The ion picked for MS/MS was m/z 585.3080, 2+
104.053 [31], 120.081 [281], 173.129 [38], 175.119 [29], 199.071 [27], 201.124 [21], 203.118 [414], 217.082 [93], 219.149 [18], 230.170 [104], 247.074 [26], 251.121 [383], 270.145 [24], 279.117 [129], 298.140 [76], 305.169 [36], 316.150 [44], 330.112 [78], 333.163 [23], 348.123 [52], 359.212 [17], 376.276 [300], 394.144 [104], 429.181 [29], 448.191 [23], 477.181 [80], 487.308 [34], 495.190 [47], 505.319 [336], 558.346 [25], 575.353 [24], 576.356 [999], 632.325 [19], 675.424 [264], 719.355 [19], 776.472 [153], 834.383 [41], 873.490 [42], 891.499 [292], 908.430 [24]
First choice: FMDTVAEK[TMT6plex], 99%
Modifications: a TMT 6/10/11-plex tag on K8
Molecular formula: C49[13C]4H85N10[15N]O16S
Calculated monoisotopic mass: 1168.6001 Da
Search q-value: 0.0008
Protein match: Clusterin (Clu, Q06890)
Location: 429-436
Organism: Mus musculus
Observed mass: 1168.601 Da
Fragment ions:
104.053 [31] M immonium, 120.081 [281] F immonium, 173.129 [38] TV-CO internal, 175.119 [29] ?, 199.071 [27] DT-H2O internal, 201.124 [21] TV internal, 203.118 [414] ?, 217.082 [93] DT internal, 219.149 [18] ?, 230.170 [104] cleaved tag, 247.074 [26] MD internal, 251.121 [383] a2, 270.145 [24] ?, 279.117 [129] b2, 298.140 [76] DTV-H2O internal, 305.169 [36] ?, 316.150 [44] DTV internal, 330.112 [78] MDT-H2O internal, 333.163 [23] ?, 348.123 [52] MDT internal, 359.212 [17] ?, 376.276 [300] y1, 394.144 [104] b3, 429.181 [29] ?, 448.191 [23] ?, 477.181 [80] b4-H2O, 487.308 [34] y2-H2O, 495.190 [47] b4, 505.319 [336] y2, 558.346 [25] y3-H2O, 575.353 [24] ?, 576.356 [999] y3, 632.325 [19] ?, 675.424 [264] y4, 719.355 [19] ?, 776.472 [153] y5, 834.383 [41] ?, 873.490 [42] y6-H2O, 891.499 [292] y6, 908.430 [24] ?

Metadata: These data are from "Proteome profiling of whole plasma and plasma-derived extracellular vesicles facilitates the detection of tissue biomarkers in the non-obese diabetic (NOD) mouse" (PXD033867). The sample is from Mus musculus. Sample details: strain: NOD; fraction: HiRIEF fraction 01. The digest was prepared with trypsin. Tandem mass spectra were obtained on Q Exactive HF by means of HCD fragmentation.